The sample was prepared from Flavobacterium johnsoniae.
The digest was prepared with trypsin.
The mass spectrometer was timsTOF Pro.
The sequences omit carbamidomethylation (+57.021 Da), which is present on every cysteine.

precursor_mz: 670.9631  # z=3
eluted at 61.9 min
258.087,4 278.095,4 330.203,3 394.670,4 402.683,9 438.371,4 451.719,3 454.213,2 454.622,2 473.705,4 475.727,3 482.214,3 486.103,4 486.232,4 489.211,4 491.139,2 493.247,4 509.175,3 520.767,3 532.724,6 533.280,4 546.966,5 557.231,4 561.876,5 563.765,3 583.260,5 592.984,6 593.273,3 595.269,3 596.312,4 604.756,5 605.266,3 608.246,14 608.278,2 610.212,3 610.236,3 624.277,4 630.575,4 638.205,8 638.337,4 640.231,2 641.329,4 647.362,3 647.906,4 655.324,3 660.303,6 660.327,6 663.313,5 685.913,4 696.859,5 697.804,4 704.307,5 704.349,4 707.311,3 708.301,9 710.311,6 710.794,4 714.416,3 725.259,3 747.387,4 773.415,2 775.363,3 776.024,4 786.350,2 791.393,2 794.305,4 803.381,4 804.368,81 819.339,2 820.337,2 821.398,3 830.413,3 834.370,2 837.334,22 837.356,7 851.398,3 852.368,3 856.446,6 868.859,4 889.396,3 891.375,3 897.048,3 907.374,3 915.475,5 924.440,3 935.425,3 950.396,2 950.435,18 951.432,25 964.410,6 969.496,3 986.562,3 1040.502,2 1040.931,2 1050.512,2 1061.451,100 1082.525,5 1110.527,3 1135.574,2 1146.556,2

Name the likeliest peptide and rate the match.
AKDFMDEIPCPVCEGSR
Confidence: high, 99%
Other candidates: n/a

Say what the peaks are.
608.246 [y5] | 707.311 [y6] | 804.368 [y7] | 402.683 [y7++] | 964.410 [y8] | 1061.451 [y9] | 593.273 [b5] | 708.301 [b6] | 837.334 [b7] | 950.435 [b8] | 475.727 [b8++] | 786.350 [y7-H2O] | 473.705 [y8-H2O++] | 819.339 [b7-H2O] | 454.213 [int(PCPV)] | 820.337 [b7-H2O 13C]